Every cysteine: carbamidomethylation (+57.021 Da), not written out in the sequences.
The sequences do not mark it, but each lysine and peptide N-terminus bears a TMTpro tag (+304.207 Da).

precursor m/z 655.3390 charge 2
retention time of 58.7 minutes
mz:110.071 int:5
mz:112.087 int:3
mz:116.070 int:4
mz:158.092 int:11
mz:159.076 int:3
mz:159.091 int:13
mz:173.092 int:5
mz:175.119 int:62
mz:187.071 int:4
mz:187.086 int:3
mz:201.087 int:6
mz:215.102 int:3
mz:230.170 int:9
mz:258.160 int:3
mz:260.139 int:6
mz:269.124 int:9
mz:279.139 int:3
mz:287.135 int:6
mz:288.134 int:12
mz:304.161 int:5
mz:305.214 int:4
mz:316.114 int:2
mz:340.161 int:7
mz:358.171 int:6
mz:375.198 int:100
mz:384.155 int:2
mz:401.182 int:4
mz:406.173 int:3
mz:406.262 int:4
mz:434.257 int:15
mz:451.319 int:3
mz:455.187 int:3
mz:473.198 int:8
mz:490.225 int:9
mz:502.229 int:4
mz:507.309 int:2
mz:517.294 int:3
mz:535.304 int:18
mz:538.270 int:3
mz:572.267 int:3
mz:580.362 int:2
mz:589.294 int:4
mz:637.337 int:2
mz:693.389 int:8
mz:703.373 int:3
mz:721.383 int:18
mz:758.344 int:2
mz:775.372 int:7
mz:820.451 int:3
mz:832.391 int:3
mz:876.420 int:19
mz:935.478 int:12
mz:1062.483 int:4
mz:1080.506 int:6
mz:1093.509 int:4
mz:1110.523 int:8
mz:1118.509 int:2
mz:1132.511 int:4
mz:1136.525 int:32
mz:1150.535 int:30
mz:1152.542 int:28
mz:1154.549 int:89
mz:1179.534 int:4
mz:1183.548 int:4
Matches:
* ETWVDAER	0.99
Mods: only the fixed ones; Chemical formula: C51[13C]7H89N13[15N]2O19; Theoretical neutral mass: 1308.6635 Da; Precursor error: -0.0 ppm; Cleavages seen: 7 of 7; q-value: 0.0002; Source protein: Aggrecan core protein (Acan, Q61282); Protein positions: 1941-1948; Species: Mus musculus; Measured neutral mass: 1308.663 Da; Order not shown by the fragments: none
Fragment annotation: 112.087 imm. R-NH3, 158.092 y1-NH3, 159.076 DA-CO internal, 159.091 imm. W, 173.092 AE-CO internal, 175.119 y1, 187.071 DA internal, 201.087 AE internal, 215.102 VD internal, 260.139 TW-CO internal, 287.135 y2-NH3, 288.134 TW internal, 304.161 y2, 305.214 tag ion, 316.114 DAE internal, 358.171 y3-NH3, 375.198 y3, 401.182 WVD internal, 406.262 a1, 434.257 b1, 473.198 y4-NH3, 490.225 y4, 502.229 TWVD internal, 507.309 a2, 517.294 b2-H2O, 535.304 b2, 572.267 y5-NH3, 589.294 y5, 693.389 a3, 703.373 b3-H2O, 721.383 b3, 758.344 y6-NH3, 775.372 y6, 820.451 b4, 876.420 y7, 935.478 b5

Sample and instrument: Organism: Mus musculus. Conditions of this sample: material: chondrocytes; extract: total protein (unenriched); fraction: 01. Peptides were produced with trypsin as the protease. The experiment used Orbitrap Fusion Lumos as its mass spectrometer.